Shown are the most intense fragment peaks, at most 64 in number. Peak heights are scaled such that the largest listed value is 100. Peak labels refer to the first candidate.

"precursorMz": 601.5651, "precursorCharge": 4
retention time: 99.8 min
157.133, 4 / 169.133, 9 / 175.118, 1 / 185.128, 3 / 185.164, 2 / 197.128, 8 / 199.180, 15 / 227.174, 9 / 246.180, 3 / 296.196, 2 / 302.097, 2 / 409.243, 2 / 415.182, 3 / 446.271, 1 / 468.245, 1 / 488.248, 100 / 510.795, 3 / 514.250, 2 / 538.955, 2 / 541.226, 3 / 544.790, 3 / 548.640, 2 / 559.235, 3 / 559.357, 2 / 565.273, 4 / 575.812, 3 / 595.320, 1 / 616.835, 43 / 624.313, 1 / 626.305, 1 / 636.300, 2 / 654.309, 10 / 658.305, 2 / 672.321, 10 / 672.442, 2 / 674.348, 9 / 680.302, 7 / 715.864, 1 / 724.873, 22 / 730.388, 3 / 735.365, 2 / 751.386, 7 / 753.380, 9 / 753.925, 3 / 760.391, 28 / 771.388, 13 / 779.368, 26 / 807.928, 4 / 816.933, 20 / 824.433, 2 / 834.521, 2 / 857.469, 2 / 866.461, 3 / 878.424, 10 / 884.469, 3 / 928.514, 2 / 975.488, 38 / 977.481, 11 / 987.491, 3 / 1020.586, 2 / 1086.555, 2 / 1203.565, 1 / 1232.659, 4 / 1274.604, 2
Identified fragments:
  246.180 y2
  409.243 y3
  834.521 y7
  1020.586 y9
  510.795 y9²⁺
  1232.659 y11
  616.835 y11²⁺
  674.348 y12²⁺
  724.873 y13²⁺
  760.391 y14²⁺
  816.933 y15²⁺
  866.461 y16²⁺
  559.235 b5
  672.321 b6
  771.388 b7
  884.469 b8
  715.864 y13-H2O²⁺
  751.386 y14-H2O²⁺
  807.928 y15-H2O²⁺
  857.469 y16-H2O²⁺
  541.226 b5-H2O
  654.309 b6-H2O
  753.380 b7-H2O
  626.305 b12-NH3²⁺
  157.133 internal LA-CO
  185.128 internal LA
  302.097 internal DAD
  415.182 internal DADL
Candidates:
- EKDADLVLATDPDADRLGVYVK: 99%
Modified residues: none; Monoisotopic mass: 2402.2329 Da; Error: -0.7 ppm; Backbone bonds with an ion: 11 of 21

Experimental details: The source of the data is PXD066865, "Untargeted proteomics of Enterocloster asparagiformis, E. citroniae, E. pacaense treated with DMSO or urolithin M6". Sample details: material: cell lysate; treatment: vehicle (DMSO); time: 4 h. Peptides were generated by digestion with trypsin. The instrument used was Orbitrap Fusion.